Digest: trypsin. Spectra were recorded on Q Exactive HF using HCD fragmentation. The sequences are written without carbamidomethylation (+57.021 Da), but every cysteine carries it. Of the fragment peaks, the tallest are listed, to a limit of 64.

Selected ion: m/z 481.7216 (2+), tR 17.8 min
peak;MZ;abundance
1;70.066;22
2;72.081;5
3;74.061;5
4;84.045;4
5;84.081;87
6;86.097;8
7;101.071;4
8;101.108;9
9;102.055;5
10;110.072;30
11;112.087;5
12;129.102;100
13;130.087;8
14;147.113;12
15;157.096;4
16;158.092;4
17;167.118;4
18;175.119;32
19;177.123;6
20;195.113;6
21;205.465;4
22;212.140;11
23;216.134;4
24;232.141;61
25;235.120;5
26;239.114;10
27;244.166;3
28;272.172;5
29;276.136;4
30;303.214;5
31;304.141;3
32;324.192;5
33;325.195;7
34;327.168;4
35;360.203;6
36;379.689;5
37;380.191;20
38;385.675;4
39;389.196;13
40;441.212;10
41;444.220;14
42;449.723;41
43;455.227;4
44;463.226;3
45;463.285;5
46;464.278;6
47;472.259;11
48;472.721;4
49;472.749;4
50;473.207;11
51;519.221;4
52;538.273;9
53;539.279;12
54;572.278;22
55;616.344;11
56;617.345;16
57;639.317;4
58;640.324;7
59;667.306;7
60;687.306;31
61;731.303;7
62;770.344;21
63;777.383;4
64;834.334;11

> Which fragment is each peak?
ion	m/z
Imm-K-NH3	84.081
y2	232.141
prec-CH4SO^2	449.723
y1	175.119
y7	687.306
y6	572.278
Imm-P	70.066
y8-CH4SO	770.344
y4	444.220
y8	834.334
prec-NH3^2	473.207
b2-CH4SO	212.140
a1	101.108
b7-CH4SO	667.306
b7	731.303
Imm-R-NH3	112.087
b5-CH4SO	455.227
b5	519.221
prec-H2O^2	472.721
y1-NH3	158.092
b3-CH4SO	327.168
b2	276.136

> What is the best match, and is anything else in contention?
KM(+15.99)DGAPDGR
Reliability: 0.99
Alternatives: n/a

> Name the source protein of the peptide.
SWI/SNF-related matrix-associated actin-dependent regulator of chromatin subfamily A member 5 (SMARCA5, O60264), residues 1036 to 1044.

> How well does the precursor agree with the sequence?
The calculated m/z is 481.7216, so the error is -0.1 ppm.

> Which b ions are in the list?
b2, b5 and b7.